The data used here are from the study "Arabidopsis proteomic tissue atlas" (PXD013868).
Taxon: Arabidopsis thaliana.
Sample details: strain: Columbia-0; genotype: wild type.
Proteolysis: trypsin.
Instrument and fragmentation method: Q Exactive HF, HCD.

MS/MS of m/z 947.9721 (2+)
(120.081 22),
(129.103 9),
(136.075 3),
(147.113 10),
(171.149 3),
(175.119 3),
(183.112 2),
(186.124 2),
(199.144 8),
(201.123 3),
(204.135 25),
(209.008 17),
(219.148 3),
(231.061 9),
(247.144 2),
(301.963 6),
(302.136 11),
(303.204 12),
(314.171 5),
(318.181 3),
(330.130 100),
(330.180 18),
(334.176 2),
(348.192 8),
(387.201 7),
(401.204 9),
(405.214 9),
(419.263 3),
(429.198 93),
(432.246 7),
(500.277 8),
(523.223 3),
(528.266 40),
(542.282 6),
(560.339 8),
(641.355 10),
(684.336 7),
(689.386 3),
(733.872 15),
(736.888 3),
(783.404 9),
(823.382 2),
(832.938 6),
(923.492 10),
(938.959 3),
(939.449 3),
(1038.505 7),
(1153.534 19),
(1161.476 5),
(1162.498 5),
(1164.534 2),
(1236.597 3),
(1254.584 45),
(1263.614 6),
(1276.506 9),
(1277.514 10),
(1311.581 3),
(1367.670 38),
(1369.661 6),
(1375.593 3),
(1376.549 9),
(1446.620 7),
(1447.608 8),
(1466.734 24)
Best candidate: DDVVVLTDDSFEKEVGK
How sure: 99%
Error: +4.7 ppm
Bond coverage: 14 of 16
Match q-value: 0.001
Precursor neutral mass: 1893.930 Da
Cleavage: one end was not made by the enzyme
Peak annotations:
* 120.081 = Imm-F
* 129.103 = y1-H2O
* 147.113 = y1
* 171.149 = int(VV-CO)
* 186.124 = y2-H2O
* 199.144 = int(VV)
* 204.135 = y2
* 231.061 = b2
* 302.136 = a3
* 303.204 = y3
* 314.171 = int(DVV)
* 330.130 = b3
* 387.201 = int(FEK-H2O)
* 401.204 = a4
* 405.214 = int(FEK)
* 429.198 = b4
* 432.246 = y4
* 528.266 = b5
* 560.339 = y5
* 641.355 = b6
* 684.336 = y12^2
* 689.386 = y6
* 733.872 = y13^2
* 783.404 = y14^2
* 832.938 = y15^2
* 923.492 = y8
* 938.959 = precursor-H2O^2
* 939.449 = precursor-NH3^2
* 1038.505 = y9
* 1153.534 = y10
* 1254.584 = y11
* 1367.670 = y12
* 1466.734 = y13